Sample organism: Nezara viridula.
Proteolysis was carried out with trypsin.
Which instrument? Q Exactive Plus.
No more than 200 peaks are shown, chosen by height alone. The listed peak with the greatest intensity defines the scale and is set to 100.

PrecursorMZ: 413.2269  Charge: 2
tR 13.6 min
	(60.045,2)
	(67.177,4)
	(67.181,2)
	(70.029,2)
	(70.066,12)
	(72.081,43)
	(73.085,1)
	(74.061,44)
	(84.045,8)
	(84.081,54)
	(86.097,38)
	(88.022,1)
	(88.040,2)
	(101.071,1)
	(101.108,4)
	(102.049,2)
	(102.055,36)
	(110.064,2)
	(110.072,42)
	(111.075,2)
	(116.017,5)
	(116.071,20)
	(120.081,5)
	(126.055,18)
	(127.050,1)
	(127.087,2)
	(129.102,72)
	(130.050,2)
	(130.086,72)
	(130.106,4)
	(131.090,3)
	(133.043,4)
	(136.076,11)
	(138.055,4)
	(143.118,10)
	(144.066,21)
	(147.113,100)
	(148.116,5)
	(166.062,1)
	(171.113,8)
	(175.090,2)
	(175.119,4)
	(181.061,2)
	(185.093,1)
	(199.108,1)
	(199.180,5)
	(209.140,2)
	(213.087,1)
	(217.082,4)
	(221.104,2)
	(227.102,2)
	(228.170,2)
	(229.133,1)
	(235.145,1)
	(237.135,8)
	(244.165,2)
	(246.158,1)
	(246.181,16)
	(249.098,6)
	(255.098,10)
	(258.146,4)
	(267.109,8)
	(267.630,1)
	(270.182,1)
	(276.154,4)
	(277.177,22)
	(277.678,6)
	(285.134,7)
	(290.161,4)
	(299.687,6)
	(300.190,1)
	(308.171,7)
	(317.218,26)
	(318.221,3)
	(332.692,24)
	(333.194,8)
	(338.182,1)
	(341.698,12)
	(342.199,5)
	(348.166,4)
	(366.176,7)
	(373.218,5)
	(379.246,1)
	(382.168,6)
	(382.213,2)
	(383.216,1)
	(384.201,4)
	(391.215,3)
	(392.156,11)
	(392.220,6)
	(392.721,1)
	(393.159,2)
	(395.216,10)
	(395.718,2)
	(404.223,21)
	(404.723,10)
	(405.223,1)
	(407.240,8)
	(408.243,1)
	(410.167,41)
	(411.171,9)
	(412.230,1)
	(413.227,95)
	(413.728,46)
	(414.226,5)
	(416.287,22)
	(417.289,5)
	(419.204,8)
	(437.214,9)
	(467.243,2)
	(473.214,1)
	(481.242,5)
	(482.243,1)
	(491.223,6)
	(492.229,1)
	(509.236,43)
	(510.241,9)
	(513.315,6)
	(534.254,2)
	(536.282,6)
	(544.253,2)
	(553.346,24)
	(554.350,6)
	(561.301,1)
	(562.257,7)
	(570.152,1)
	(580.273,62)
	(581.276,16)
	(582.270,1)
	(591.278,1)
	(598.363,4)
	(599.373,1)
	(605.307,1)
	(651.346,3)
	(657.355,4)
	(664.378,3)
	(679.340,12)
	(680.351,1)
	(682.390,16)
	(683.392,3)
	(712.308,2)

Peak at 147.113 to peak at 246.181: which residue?
Observed 99.068, residue mass 99.068, matched to valine (V).

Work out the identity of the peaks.
147.113: y1
246.181: y2
317.218: y3
416.287: y4
553.346: y5
277.177: y5++
682.390: y6
341.698: y6++
144.066: b1
410.167: b3
509.236: b4
580.273: b5
679.340: b6
129.102: y1-H2O
130.086: y1-NH3
228.170: y2-H2O
664.378: y6-H2O
332.692: y6-H2O++
255.098: b2-H2O
392.156: b3-H2O
491.223: b4-H2O
562.257: b5-H2O
116.071: a1
382.168: a3
481.242: a4
651.346: a6
404.223: prec-H2O++
413.227: prec++
143.118: int(VA-CO)
171.113: int(VA)
209.140: int(HV-CO)
237.135: int(HV)
249.098: int(EH-H2O)
267.109: int(EH)
270.182: int(VAV)
308.171: int(HVA)
348.166: int(EHV-H2O)
366.176: int(EHV)
407.240: int(HVAV)
437.214: int(EHVA)
72.081: imm. V
74.061: imm. T
84.045: imm. E-H2O
84.081: imm. K-NH3
101.108: imm. K
102.055: imm. E
110.072: imm. H
73.085: imm. V isotope
111.075: imm. H isotope
130.106: y1-H2O isotope
131.090: y1-NH3 isotope
148.116: y1 isotope
277.678: y5++ isotope
318.221: y3 isotope
333.194: y6-H2O++ isotope
342.199: y6++ isotope
393.159: b3-H2O isotope
404.723: prec-H2O++ isotope
405.223: prec-H2O++ 2nd isotope
408.243: int(HVAV) isotope
411.171: b3 isotope
413.728: prec++ isotope
414.226: prec++ 2nd isotope
417.289: y4 isotope
482.243: a4 isotope
492.229: b4-H2O isotope
510.241: b4 isotope
554.350: y5 isotope
581.276: b5 isotope
683.392: y6 isotope

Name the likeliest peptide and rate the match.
{"(ac)-TEHVAVK": 0.99}

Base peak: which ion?
You are looking at y1 at m/z 147.113, which corresponds to the last residue (K), charge 1+.